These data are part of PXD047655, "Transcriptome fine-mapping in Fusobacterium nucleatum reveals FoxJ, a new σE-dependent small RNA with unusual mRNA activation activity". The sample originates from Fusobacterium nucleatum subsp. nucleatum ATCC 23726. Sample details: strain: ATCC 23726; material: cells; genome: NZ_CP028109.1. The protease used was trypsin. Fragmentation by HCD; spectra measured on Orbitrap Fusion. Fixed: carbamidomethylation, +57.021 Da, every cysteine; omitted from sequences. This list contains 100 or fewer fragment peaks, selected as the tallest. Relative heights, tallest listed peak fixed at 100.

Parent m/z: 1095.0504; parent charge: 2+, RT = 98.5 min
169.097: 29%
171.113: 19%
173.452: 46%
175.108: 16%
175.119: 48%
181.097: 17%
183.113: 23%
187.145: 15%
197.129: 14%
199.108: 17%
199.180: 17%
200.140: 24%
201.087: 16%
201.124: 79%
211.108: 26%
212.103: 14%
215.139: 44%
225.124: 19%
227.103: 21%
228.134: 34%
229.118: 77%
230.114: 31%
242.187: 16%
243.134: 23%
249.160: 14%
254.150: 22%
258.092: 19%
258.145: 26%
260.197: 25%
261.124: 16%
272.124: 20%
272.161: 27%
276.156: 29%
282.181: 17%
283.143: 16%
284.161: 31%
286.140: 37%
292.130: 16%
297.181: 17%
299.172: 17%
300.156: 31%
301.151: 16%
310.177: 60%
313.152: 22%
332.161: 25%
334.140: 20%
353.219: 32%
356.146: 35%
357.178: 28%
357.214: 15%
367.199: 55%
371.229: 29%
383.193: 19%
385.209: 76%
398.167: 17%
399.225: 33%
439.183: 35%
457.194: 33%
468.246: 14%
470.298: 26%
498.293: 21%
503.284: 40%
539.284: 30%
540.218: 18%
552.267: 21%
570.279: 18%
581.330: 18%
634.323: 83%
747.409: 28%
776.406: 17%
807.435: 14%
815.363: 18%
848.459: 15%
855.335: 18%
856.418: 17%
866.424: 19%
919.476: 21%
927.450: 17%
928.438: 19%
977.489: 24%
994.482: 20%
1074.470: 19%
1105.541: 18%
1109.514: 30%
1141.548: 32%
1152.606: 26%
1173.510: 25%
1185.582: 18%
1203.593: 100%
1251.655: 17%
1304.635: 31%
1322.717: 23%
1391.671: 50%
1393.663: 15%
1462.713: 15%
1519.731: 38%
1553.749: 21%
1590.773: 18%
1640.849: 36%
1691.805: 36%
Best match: EVVGITAGASTPEETIMNIEK
Estimated probability: 0.99
Modified residues: none; Chemical formula: C93H157N23O35S; Monoisotopic mass: 2188.0933 Da; Backbone bonds with an ion: 15 of 20; Species: Fusobacterium nucleatum; Observed mass: 2188.086 Da; Order taken from the database: E1-V2, V3-G4, P12-E13, N18-I19, E20-K21
Fragment annotation: 201.124 [a2] | 211.108 [b2-H2O] | 212.103 [internal TAG-H2O] | 229.118 [b2] | 230.114 [internal TAG] | 254.150 [internal GIT-H2O] | 258.145 [y2-H2O] | 272.161 [internal GIT] | 276.156 [y2] | 286.140 [internal STP] | 301.151 [internal TAGA] | 310.177 [b3-H2O] | 356.146 [internal PEE] | 357.178 [internal NIE] | 357.214 [a4] | 367.199 [b4-H2O] | 371.229 [y3-H2O] | 385.209 [b4] | 457.194 [internal TPEE] | 470.298 [a5] | 498.293 [b5] | 503.284 [y4] | 570.279 [internal PEETI] | 581.330 [b6-H2O] | 634.323 [y5] | 747.409 [y6] | 848.459 [y7] | 977.489 [y8] | 1185.582 [y10-H2O] | 1203.593 [y10] | 1304.635 [y11] | 1391.671 [y12] | 1462.713 [y13] | 1519.731 [y14] | 1590.773 [y15] | 1691.805 [y16]